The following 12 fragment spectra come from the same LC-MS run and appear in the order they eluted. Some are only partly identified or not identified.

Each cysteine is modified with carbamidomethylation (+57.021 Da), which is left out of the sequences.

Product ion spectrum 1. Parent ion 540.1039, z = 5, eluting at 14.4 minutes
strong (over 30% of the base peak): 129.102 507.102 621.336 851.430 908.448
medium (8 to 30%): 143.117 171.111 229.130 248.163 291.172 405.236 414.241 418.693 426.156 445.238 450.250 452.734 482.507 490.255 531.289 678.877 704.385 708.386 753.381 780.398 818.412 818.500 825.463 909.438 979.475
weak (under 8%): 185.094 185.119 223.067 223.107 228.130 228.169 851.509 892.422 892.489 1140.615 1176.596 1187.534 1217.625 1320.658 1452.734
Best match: SKPHVNIGTIGHVDHGKTTLTAAITK
Confidence: 0.60
Other candidates: none in contention
Precursor neutral mass: 2695.483 Da
Explained peaks: 129.102 -> y1-H2O, 621.336 -> b12(2+), 825.463 -> y16(2+), 450.250 -> b4, 678.877 -> y13(2+), 248.163 -> y2, 818.500 -> y8

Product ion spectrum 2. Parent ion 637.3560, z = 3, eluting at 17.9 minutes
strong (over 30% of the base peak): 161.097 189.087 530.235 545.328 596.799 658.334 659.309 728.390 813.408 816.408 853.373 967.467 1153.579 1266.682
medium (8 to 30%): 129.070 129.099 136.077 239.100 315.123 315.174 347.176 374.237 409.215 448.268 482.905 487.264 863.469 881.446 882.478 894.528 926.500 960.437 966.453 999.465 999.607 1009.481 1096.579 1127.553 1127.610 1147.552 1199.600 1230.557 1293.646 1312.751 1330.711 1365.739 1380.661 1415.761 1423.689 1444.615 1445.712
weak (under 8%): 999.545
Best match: M[+15.9949]KAVVVIGDSNGHVGLGIK
Confidence: 0.90
Other candidates: none in contention
Modifications: oxidation on M1
Calculated mass: 1909.0455 Da
Precursor neutral mass: 1909.046 Da
Explained peaks: 1153.579 -> y12, 1266.682 -> y13, 347.176 -> b3, 882.478 -> b18(2+), 894.528 -> y9, 1096.579 -> y11, 1365.739 -> y14

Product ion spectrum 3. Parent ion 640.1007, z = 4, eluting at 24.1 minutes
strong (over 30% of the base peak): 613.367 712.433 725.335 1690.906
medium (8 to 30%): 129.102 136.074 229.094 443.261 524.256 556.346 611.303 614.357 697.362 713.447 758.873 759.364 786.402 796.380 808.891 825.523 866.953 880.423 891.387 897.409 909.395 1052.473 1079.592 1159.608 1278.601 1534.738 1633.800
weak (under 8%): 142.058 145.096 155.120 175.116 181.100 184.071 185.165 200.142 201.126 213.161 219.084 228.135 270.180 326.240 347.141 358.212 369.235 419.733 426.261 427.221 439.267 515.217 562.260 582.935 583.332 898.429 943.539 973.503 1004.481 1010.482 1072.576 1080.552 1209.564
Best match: AM[+15.9949]QQSVEYVRPAGTVVLVGLPAGAK
Confidence: 0.90
Other candidates: none in contention
Modifications: oxidation on M2
Calculated mass: 2556.3734 Da
Precursor neutral mass: 2556.374 Da
Explained peaks: 613.367 -> y7, 712.433 -> y8, 825.523 -> y9, 1633.800 -> b15, 443.261 -> y5, 556.346 -> y6, 1534.738 -> b14, 136.074 -> Imm-Y, 808.891 -> b15-NH3(2+), 758.873 -> b14-H2O(2+), 129.102 -> y1-H2O, 759.364 -> b14-NH3(2+), 1052.473 -> b9, 213.161 -> int(VL), 347.141 -> b3, 185.165 -> int(VL-CO), 200.142 -> y2-H2O, 201.126 -> y2-NH3, 219.084 -> b2, 270.180 -> int(LVG)

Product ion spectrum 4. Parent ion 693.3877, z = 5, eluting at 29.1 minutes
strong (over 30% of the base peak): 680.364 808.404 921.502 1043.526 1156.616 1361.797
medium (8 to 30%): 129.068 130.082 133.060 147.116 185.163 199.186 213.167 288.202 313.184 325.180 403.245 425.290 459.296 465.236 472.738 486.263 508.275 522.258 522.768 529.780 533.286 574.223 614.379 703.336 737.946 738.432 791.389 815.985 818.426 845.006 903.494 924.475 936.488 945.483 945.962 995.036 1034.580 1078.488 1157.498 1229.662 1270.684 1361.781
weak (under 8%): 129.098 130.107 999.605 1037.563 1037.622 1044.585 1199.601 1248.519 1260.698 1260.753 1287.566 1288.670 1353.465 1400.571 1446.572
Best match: NDEELNKLLGHVTIAQGGVLPNIHQSLLPSKK
Confidence: 0.60
Other candidates: none in contention
Precursor neutral mass: 3461.902 Da
Explained peaks: 1361.797 -> y12, 459.296 -> y4, 995.036 -> b19(2+), 945.483 -> b18(2+), 1034.580 -> b29(3+), 737.946 -> y13(2+), 936.488 -> b18-H2O(2+), 147.116 -> y1, 815.985 -> y15(2+), 1037.622 -> y9
Likely interfering peptide: LVQPHQDPQLLQFMNIR (3+), giving 680.364 -> y5, 818.426 -> b7, 921.502 -> y7, 1156.616 -> b10

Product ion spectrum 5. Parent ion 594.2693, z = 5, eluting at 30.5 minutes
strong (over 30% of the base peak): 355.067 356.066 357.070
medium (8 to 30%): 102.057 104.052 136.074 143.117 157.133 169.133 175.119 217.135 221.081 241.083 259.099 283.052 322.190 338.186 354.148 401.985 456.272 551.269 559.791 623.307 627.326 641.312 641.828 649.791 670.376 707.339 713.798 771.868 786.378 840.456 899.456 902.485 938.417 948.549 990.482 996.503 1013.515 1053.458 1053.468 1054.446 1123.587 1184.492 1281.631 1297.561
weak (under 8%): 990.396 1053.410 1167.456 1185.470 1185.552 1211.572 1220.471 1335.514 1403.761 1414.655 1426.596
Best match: KYIFGGHVSEYMEELMDDDEEKFR
Confidence: 0.90
Other candidates: none in contention
Modifications: none
Calculated mass: 2966.3103 Da
Precursor neutral mass: 2966.310 Da
Explained peaks: 786.378 -> b7-NH3, 559.791 -> b10(2+), 1053.458 -> y8, 1184.492 -> y9, 136.074 -> Imm-Y, 641.312 -> b11(2+), 1297.561 -> y10, 104.052 -> Imm-M, 322.190 -> y2, 551.269 -> b10-NH3(2+), 713.798 -> y11(2+), 175.119 -> y1, 217.135 -> y3-NH3(2+), 902.485 -> b8, 938.417 -> y7, 1281.631 -> b11, 1426.596 -> y11, 1167.456 -> y9-NH3

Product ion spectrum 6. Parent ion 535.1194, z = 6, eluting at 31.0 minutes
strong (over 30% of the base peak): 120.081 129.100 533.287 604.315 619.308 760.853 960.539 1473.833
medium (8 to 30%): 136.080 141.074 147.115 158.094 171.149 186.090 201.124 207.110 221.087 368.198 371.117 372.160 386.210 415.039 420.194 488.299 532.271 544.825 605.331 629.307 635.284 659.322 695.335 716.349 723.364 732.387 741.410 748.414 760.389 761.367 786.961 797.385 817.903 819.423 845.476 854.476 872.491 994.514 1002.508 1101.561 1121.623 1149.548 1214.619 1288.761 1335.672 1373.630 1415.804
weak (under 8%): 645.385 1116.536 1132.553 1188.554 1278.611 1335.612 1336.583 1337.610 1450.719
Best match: NAGEFKDKPDVDGFLVGGASLKPEFVDIIK
Confidence: 0.90
Other candidates: none in contention
Modifications: none
Calculated mass: 3204.6707 Da
Precursor neutral mass: 3204.673 Da
Explained peaks: 1473.833 -> y14, 960.539 -> y8, 120.081 -> Imm-F, 760.853 -> b14(2+), 1373.630 -> b13, 186.090 -> b2, 532.271 -> precursor-NH3(6+), 158.094 -> a2, 845.476 -> y7-H2O, 147.115 -> y1, 544.825 -> y9(2+), 629.307 -> b6-H2O, 488.299 -> y4, 786.961 -> y15(2+), 1288.761 -> y11

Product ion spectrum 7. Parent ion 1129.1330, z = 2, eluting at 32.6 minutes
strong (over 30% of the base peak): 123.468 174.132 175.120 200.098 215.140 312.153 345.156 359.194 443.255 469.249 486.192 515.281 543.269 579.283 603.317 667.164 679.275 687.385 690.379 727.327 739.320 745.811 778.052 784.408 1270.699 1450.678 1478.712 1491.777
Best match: LTGMSLRVPTVDVSVVDLTVR
Confidence: 0.60
Other candidates: none in contention
Precursor neutral mass: 2256.251 Da
Explained peaks: 175.120 -> y1, 603.317 -> b6, 1270.699 -> b12, 215.140 -> b2

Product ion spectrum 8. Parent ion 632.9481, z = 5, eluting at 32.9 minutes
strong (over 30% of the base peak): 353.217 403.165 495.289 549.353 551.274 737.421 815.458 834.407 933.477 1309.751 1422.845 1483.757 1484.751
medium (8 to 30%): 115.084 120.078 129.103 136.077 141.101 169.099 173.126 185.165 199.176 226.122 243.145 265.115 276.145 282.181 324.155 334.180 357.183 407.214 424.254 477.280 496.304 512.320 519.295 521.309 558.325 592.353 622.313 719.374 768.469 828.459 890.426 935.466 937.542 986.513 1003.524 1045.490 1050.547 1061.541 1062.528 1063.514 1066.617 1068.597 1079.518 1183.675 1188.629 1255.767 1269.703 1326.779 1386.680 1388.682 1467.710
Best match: KLVGNPQLSFVAAPALAPPEVQVDAELMQK
Confidence: 0.90
Other candidates: none in contention
Modifications: none
Calculated mass: 3159.7002 Da
Precursor neutral mass: 3159.704 Da
Explained peaks: 933.477 -> y8, 834.407 -> y7, 1484.751 -> y13 M+1, 353.217 -> int(APAL), 495.289 -> b5-NH3, 737.421 -> b7, 1483.757 -> y13, 324.155 -> int(PPE), 120.078 -> Imm-F, 519.295 -> y4, 282.181 -> int(PAL), 512.320 -> b5, 592.353 -> b11(2+), 719.374 -> y6, 1061.541 -> y9, 1066.617 -> b10-H2O, 129.103 -> y1-H2O, 937.542 -> b9, 1183.675 -> b11, 1386.680 -> y12

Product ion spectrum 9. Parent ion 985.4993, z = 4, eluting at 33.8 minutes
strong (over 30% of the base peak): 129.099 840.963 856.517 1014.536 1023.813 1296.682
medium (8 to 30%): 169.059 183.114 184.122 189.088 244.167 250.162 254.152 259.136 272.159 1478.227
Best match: ALPNM[+15.9949]SVWRPADGNEVSAAYIAALETDSHPSIIALSR
Confidence: 0.60
Other candidates: none in contention
Precursor neutral mass: 3937.968 Da
Explained peaks: 1296.682 -> y12, 840.963 -> y16(2+), 856.517 -> y8, 1014.536 -> y19(2+), 254.152 -> int(ALS-H2O), 272.159 -> int(ALS)

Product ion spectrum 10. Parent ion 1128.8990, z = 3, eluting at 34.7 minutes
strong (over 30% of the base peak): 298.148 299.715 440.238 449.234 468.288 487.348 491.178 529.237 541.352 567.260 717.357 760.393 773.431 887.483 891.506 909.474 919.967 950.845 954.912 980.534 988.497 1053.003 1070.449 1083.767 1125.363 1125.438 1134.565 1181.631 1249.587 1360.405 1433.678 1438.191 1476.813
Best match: SFKEVLEGKYDHLPENAFYMVGGIEDVVAK
Confidence: 0.60
Other candidates: none in contention
Precursor neutral mass: 3383.675 Da
Explained peaks: 887.483 -> y9, 919.967 -> y17(2+), 529.237 -> int(YDHL), 717.357 -> b12(2+), 773.431 -> y7, 1053.003 -> b18(2+), 1134.565 -> b19(2+), 1181.631 -> b10, 1249.587 -> b21(2+), 1433.678 -> b12

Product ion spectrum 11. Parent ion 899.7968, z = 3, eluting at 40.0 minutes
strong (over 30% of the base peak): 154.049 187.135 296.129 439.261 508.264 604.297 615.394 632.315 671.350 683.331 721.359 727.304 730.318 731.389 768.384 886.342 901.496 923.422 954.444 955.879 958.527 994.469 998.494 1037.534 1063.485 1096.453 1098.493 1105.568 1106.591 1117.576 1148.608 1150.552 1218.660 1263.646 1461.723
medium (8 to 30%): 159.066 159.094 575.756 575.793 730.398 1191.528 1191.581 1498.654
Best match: NIPPM[+15.9949]QAGEPVLESIFEVDANGILK
Confidence: 0.90
Other candidates: none in contention
Modifications: oxidation on M5
Calculated mass: 2696.3731 Da
Precursor neutral mass: 2696.369 Da
Explained peaks: 1150.552 -> b11, 1105.568 -> y10, 1461.723 -> b14-H2O, 768.384 -> b7, 615.394 -> y6, 958.527 -> y9, 954.444 -> b9, 1218.660 -> y11, 1263.646 -> b12, 730.398 -> y7

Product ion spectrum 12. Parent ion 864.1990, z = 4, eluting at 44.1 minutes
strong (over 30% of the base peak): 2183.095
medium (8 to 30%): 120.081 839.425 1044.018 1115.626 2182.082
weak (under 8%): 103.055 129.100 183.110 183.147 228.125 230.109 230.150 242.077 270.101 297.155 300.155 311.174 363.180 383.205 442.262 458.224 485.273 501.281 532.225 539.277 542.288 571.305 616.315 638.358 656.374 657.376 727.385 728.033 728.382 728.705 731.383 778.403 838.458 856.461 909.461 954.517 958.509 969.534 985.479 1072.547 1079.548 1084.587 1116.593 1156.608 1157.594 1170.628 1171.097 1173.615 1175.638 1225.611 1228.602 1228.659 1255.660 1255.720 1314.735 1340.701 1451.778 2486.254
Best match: LSQLNVNSIFGVPGDFNLSLLDKIYEVDGMR
Confidence: 0.90
Other candidates: none in contention
Modifications: none
Calculated mass: 3452.7650 Da
Precursor neutral mass: 3452.767 Da
Explained peaks: 2182.082 -> y19, 120.081 -> Imm-F, 839.425 -> b8-NH3, 838.458 -> b8-H2O, 1173.615 -> b11, 856.461 -> b8, 728.033 -> y19(3+), 363.180 -> y3, 442.262 -> b4, 638.358 -> b6-NH3, 969.534 -> b9, 1116.593 -> b10, 1156.608 -> b11-NH3, 311.174 -> b3-H2O, 539.277 -> b5-NH3, 1225.611 -> y10, 183.110 -> b2-H2O, 1255.660 -> b12-NH3, 1451.778 -> y12

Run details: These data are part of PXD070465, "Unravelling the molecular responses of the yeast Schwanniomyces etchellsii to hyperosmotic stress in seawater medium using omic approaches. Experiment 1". The sample: organism: Schwanniomyces etchellsii; strain: CECT 11406; material: yeast cells. Digest: trypsin. Tandem mass spectra were obtained on TripleTOF 6600+.